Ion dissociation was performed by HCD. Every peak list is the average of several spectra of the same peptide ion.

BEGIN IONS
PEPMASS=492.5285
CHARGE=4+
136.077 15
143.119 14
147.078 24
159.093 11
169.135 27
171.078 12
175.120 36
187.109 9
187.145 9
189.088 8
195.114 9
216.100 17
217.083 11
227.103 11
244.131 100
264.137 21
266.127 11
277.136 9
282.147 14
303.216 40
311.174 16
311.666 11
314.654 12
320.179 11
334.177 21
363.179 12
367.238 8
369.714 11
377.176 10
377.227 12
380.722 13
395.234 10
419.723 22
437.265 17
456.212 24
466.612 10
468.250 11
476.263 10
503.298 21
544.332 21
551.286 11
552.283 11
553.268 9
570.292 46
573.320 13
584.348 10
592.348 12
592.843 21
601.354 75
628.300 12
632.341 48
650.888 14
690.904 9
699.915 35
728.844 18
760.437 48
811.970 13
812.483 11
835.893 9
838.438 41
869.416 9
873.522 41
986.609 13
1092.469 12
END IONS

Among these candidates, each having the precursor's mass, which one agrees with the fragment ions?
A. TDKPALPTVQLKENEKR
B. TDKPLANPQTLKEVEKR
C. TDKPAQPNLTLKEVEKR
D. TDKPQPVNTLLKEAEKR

(D)
Matched fragment ions of the b and y series: 5 for A, 5 for B, 5 for C and 18 for D.

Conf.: 99%
Peak labels:
244.131 internal-DK
601.354 y10^2
760.437 y6
632.341 y5
570.292 b5
873.522 y7
303.216 y2
175.120 y1
503.298 y4
334.177 b6^2
592.843 y10-NH3^2
544.332 y9^2
216.100 internal-NT
437.265 y7^2
311.174 internal-PVN
650.888 y11^2
811.970 y14^2
380.722 y6^2
986.609 y8
592.348 y10-H2O^2
217.083 b2
552.283 b5-H2O
812.483 y14^2 isotope
584.348 y15^3
466.612 y12^3
553.268 b5-NH3
690.904 y12-NH3^2
277.136 b5-NH3^2
189.088 a2